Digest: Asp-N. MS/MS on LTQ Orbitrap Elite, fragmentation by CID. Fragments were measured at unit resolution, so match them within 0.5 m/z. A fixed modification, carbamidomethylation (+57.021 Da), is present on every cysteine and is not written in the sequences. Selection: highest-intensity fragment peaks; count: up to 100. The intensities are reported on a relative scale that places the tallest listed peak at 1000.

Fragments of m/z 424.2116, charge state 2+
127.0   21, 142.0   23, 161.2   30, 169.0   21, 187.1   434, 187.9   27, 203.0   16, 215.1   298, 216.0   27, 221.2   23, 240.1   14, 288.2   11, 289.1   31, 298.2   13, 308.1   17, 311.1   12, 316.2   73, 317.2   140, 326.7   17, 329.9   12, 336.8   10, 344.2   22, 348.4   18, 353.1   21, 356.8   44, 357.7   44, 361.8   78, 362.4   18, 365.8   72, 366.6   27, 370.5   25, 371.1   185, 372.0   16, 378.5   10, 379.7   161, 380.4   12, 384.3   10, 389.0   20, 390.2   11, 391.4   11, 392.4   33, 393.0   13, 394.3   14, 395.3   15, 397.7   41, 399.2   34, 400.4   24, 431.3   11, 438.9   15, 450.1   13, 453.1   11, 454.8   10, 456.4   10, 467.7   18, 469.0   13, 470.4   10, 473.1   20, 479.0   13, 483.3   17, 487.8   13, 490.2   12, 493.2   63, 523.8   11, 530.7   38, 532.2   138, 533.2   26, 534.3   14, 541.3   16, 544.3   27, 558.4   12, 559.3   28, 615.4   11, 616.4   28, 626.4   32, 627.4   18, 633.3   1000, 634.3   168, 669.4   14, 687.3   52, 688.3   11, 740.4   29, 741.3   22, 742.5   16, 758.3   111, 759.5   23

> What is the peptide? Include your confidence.
DVTDQKAA (99%)

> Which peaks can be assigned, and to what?
y6: 633.3
a2: 187.1
b2: 215.1
y6 isotope: 634.3
b7^2+: 379.7
y6^2+: 317.2
y5: 532.2
b7: 758.3
b3: 316.2
b6: 687.3
y4-H2O: 399.2
y3: 289.1
y2: 161.2
b7-H2O: 740.4
y6-NH3: 616.4
b5: 559.3
y5 isotope: 533.2
b7 isotope: 759.5
b6 isotope: 688.3